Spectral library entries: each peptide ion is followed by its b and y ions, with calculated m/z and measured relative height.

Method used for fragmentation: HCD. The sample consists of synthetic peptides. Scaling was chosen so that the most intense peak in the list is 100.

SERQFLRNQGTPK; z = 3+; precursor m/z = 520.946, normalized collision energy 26
[
m/z:147.113, int:3, annotation:y1
m/z:244.166, int:35, annotation:y2
m/z:459.251, int:3, annotation:b7++
m/z:516.273, int:2, annotation:b8++
m/z:580.302, int:2, annotation:b9++
m/z:594.828, int:2, annotation:y10++
m/z:608.813, int:9, annotation:b10++
m/z:644.336, int:1, annotation:y6
m/z:659.337, int:100, annotation:b11++
m/z:707.863, int:2, annotation:b12++
]

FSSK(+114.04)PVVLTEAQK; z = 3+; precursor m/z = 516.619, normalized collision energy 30
[
m/z:147.113, int:16, annotation:y1
m/z:235.108, int:17, annotation:b2
m/z:275.171, int:11, annotation:y2
m/z:282.642, int:1, annotation:b4++
m/z:288.653, int:4, annotation:y5++
m/z:331.169, int:1, annotation:b5++
m/z:345.195, int:8, annotation:y6++
m/z:346.208, int:22, annotation:y3
m/z:380.703, int:9, annotation:b6++
m/z:394.729, int:2, annotation:y7++
m/z:430.237, int:3, annotation:b7++
m/z:475.251, int:26, annotation:y4
m/z:492.790, int:4, annotation:y9++
m/z:564.278, int:15, annotation:b4
m/z:576.299, int:100, annotation:y5
m/z:613.859, int:3, annotation:y10++
m/z:637.343, int:1, annotation:b11++
m/z:661.330, int:6, annotation:b5
m/z:689.383, int:95, annotation:y6
m/z:701.372, int:2, annotation:b12++
m/z:760.399, int:35, annotation:b6
m/z:788.451, int:41, annotation:y7
m/z:859.467, int:26, annotation:b7
m/z:887.520, int:5, annotation:y8
m/z:972.551, int:3, annotation:b8
m/z:984.572, int:21, annotation:y9
]

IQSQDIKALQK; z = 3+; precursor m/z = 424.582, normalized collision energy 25
[
m/z:147.113, int:9, annotation:y1
m/z:242.150, int:17, annotation:b2
m/z:275.171, int:3, annotation:y2
m/z:294.197, int:2, annotation:y5++
m/z:329.182, int:1, annotation:b3
m/z:350.739, int:23, annotation:y6++
m/z:388.255, int:3, annotation:y3
m/z:408.253, int:2, annotation:y7++
m/z:459.293, int:11, annotation:y4
m/z:472.282, int:2, annotation:y8++
m/z:515.798, int:100, annotation:y9++
m/z:563.317, int:3, annotation:b10++
m/z:572.267, int:6, annotation:b5
m/z:579.828, int:46, annotation:y10++
m/z:587.388, int:10, annotation:y5
m/z:700.472, int:5, annotation:y6
m/z:815.499, int:9, annotation:y7
m/z:884.484, int:3, annotation:b8
m/z:943.557, int:2, annotation:y8
]

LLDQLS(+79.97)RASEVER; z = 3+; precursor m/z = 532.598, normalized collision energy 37
[
m/z:175.119, int:100, annotation:y1
m/z:227.175, int:35, annotation:b2
m/z:304.162, int:10, annotation:y2
m/z:342.202, int:10, annotation:b3
m/z:403.230, int:25, annotation:y3
m/z:423.725, int:15, annotation:y7++
m/z:619.305, int:38, annotation:y5
m/z:627.796, int:33, annotation:y10++
m/z:690.342, int:29, annotation:y6
]

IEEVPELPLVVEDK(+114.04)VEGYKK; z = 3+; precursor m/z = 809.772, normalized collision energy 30
[
m/z:147.113, int:3, annotation:y1
m/z:243.134, int:65, annotation:b2
m/z:275.208, int:6, annotation:y2
m/z:372.177, int:75, annotation:b3
m/z:438.271, int:1, annotation:y3
m/z:471.245, int:10, annotation:b4
m/z:495.293, int:9, annotation:y4
m/z:568.298, int:3, annotation:b5
m/z:624.335, int:6, annotation:y5
m/z:654.843, int:2, annotation:y10++
m/z:697.340, int:2, annotation:b6
m/z:704.378, int:5, annotation:y11++
m/z:723.404, int:4, annotation:y6
m/z:760.920, int:3, annotation:y12++
m/z:809.446, int:80, annotation:y13++
m/z:865.988, int:22, annotation:y14++
m/z:930.509, int:4, annotation:y15++
m/z:965.541, int:9, annotation:y7
m/z:979.036, int:100, annotation:y16++
m/z:1028.570, int:8, annotation:y17++
m/z:1080.568, int:7, annotation:y8
m/z:1093.091, int:4, annotation:y18++
m/z:1157.612, int:1, annotation:y19++
m/z:1209.611, int:12, annotation:y9
m/z:1308.679, int:19, annotation:y10
m/z:1407.748, int:8, annotation:y11
m/z:1462.768, int:1, annotation:b13
m/z:1520.832, int:2, annotation:y12
m/z:1617.885, int:19, annotation:y13
m/z:1730.969, int:1, annotation:y14
]